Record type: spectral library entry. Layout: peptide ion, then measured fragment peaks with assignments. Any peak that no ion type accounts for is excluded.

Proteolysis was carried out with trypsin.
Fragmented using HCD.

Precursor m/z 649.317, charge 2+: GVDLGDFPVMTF
104.053: 275 imm M
120.081: 846 imm F
129.102: 999 a2
143.118: 24 internal-LG-CO
157.097: 419 b2
166.087: 930 y1
169.134: 299 internal-PV-CO
171.114: 42 internal-LG
197.129: 383 internal-PV
201.123: 324 internal-DL-CO
205.100: 195 internal-MT-CO
215.085: 40 internal-MT-H2O
215.103: 37 internal-VD
217.134: 52 internal-FP-CO
229.118: 143 internal-DL
233.096: 312 internal-MT
245.129: 72 internal-FP
249.124: 146 y2-H2O
267.134: 800 y2
272.124: 710 b3
286.140: 125 internal-DLG
320.125: 73 internal-GDF
328.169: 162 internal-PVM
344.197: 75 internal-FPV
360.157: 44 internal-DFP
380.164: 208 y3-H2O
398.174: 88 y3
401.167: 134 internal-DLGD
414.235: 43 a5
417.180: 99 internal-GDFP
429.216: 118 internal-PVMT
433.209: 41 internal-LGDF
442.229: 33 b5
475.238: 53 internal-FPVM
539.245: 86 b6-H2O
557.257: 59 b6
576.286: 180 y5-H2O
594.296: 120 y5
676.335: 37 a7
686.314: 57 b7-H2O
704.327: 151 b7
723.354: 39 y6-H2O
741.365: 50 y6
801.379: 34 b8
895.402: 41 y8-H2O
900.445: 69 b9
1031.494: 39 b10
Reliability: probable, 90%

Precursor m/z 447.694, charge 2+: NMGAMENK
102.055: 81 imm E
104.053: 740 imm M
129.102: 647 y1-H2O
130.086: 135 y1-NH3
147.113: 326 y1
218.096: 649 a2
229.064: 169 b2-NH3
243.146: 73 y2-H2O
244.129: 170 y2-NH3
246.091: 204 b2
260.106: 203 internal-MGA
261.156: 623 y2
286.086: 44 b3-NH3
303.112: 88 b3
372.188: 304 y3-H2O
373.171: 56 y3-NH3
375.133: 72 internal-MEN
389.149: 93 internal-GAME
390.199: 189 y3
504.213: 40 y4-NH3
521.239: 278 y4
592.277: 300 y5
631.289: 33 y6-H2O
632.270: 71 y6-NH3
649.298: 999 y6
780.343: 80 y7
Reliability: confident, 99%